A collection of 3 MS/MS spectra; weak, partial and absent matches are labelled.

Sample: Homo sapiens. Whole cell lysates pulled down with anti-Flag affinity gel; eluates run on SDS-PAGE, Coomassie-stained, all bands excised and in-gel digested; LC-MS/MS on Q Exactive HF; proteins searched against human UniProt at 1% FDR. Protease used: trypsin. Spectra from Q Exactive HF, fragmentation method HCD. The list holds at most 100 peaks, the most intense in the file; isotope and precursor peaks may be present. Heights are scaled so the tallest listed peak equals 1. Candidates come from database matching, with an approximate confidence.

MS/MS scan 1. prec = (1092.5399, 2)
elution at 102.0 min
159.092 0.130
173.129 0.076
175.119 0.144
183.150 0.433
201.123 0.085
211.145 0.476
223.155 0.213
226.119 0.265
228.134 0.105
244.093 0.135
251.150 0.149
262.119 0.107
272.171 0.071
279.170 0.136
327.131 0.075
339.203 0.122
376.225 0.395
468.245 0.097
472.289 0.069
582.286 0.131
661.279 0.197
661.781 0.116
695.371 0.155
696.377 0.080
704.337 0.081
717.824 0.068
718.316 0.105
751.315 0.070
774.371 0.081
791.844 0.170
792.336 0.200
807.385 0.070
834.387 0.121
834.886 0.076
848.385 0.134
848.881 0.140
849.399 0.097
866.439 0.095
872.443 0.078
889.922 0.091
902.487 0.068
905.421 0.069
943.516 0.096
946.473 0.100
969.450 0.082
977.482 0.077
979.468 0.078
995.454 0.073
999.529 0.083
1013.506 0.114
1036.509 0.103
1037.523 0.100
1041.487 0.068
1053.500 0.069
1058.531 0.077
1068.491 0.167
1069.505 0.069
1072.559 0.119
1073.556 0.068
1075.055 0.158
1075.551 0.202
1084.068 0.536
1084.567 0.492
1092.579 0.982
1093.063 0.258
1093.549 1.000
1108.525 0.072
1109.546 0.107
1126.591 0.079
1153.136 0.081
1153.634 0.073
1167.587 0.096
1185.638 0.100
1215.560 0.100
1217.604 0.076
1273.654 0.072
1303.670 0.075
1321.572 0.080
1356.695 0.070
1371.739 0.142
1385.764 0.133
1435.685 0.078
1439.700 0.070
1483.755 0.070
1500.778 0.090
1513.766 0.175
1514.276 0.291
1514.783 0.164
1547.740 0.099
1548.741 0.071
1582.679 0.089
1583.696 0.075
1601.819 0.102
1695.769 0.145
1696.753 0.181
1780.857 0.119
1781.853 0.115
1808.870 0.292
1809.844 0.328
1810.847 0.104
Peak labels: 279.170 y2 | 376.225 y3 | 1483.755 y12 | 262.119 b2 | 1068.491 b9 | 1215.560 b10 | 1582.679 b13 | 791.844 b13++ | 1695.769 b14 | 848.385 b14++ | 1808.870 b15 | 1780.857 a15 | 848.881 b14++ isotope | 1583.696 b13 isotope | 1781.853 a15 isotope
Leading candidate: FNPDNLMHVFHDDLLPLF, 0.70

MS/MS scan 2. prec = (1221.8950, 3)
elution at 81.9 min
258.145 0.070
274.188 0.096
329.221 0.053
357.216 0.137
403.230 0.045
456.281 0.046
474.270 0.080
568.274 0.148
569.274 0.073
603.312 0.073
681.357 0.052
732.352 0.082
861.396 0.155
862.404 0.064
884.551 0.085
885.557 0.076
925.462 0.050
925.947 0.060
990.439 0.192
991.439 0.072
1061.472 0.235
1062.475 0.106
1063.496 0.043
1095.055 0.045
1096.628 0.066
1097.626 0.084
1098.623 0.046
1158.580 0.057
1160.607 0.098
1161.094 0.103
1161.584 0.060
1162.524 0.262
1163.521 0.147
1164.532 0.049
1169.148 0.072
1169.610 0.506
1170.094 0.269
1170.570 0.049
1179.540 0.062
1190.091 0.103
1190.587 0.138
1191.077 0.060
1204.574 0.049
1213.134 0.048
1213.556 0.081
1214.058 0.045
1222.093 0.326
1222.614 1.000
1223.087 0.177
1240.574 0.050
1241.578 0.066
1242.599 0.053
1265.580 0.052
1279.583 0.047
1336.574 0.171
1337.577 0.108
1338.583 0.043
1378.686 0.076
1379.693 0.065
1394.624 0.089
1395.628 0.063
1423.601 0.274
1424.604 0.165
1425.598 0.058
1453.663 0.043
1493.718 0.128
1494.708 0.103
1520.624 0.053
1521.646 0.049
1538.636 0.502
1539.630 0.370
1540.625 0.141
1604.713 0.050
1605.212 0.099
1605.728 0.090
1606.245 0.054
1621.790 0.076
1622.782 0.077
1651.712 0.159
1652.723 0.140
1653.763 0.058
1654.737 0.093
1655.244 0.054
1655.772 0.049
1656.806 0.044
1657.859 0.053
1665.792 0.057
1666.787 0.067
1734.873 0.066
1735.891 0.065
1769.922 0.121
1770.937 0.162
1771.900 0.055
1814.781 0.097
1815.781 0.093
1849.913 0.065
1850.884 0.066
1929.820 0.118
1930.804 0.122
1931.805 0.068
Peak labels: 274.188 y2 | 403.230 y3 | 474.270 y4 | 603.312 y5 | 732.352 y6 | 861.396 y7 | 990.439 y8 | 1061.472 y9 | 1162.524 y10 | 1336.574 y11 | 1423.601 y12 | 1538.636 y13 | 1651.712 y14 | 1814.781 y15 | 1929.820 y16 | 1604.713 y28++ | 258.145 b3 | 357.216 b4 | 456.281 b5 | 1378.686 b14 | 1493.718 b15 | 1621.790 b16 | 1734.873 b17 | 1849.913 b18 | 925.462 b18++ | 1520.624 y13-H2O | 329.221 a4 | 862.404 y7 isotope | 991.439 y8 isotope | 1062.475 y9 isotope | 1163.521 y10 isotope | 1164.532 y10 2nd isotope | 1337.577 y11 isotope | 1338.583 y11 2nd isotope | 1379.693 b14 isotope | 1424.604 y12 isotope | 1425.598 y12 2nd isotope | 1539.630 y13 isotope | 1540.625 y13 2nd isotope | 1605.212 y28++ isotope | 1622.782 b16 isotope | 1652.723 y14 isotope | 1815.781 y15 isotope
Leading candidate: GSLVVTNGGVEHDLDQIDYIDSC[+71.0371]TAEEEEAEVR, 0.90
Monoisotopic mass: 3662.6530 Da | Intensity explained: 47% | Bond coverage: 21 of 32 | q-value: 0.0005 | Residues the ladder does not order: G1-L3, T6-L14, V32-R33

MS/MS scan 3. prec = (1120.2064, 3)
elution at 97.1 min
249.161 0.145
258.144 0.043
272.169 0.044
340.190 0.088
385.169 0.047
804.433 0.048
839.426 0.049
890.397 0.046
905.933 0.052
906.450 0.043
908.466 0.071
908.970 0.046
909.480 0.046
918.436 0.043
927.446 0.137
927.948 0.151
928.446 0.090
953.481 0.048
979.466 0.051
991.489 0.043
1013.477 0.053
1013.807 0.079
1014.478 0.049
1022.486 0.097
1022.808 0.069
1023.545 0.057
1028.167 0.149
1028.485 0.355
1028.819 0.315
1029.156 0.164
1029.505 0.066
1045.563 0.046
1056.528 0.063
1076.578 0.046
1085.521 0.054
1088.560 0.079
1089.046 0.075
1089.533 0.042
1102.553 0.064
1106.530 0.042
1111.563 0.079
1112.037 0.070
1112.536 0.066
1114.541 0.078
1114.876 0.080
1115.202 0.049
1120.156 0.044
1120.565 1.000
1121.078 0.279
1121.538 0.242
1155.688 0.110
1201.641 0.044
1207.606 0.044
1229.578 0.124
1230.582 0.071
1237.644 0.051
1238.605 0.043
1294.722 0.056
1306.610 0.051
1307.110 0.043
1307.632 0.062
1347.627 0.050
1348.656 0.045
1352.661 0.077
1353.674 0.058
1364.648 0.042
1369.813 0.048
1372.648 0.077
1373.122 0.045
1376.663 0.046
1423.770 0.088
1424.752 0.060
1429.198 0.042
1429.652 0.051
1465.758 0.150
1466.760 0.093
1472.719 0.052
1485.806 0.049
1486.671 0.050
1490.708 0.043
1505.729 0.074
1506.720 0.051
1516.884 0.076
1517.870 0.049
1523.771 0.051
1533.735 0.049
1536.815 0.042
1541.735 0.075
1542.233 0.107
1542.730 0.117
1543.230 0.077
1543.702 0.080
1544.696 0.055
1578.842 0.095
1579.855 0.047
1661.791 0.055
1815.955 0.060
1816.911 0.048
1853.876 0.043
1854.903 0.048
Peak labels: 1853.876 y16 | 927.446 y16++ | 1306.610 y23++ | 1541.735 y27++ | 1505.729 b13 | 258.144 y2-H2O | 918.436 y16-H2O++ | 1307.632 b23-NH3++ | 249.161 a2 | 1114.541 precursor-NH3+++ | 927.948 y16++ isotope | 928.446 y16++ 2nd isotope | 1114.876 precursor-NH3+++ isotope | 1115.202 precursor-NH3+++ 2nd isotope | 1307.110 y23++ isotope | 1506.720 b13 isotope | 1542.233 y27++ isotope | 1542.730 y27++ 2nd isotope | 1543.230 y27++ 3rd isotope
Leading candidate: YLPELMAEKDSLDPSFTHAMQLLTAEIEK + a potassium ion in place of a proton (+37.956 Da) (site open), 0.40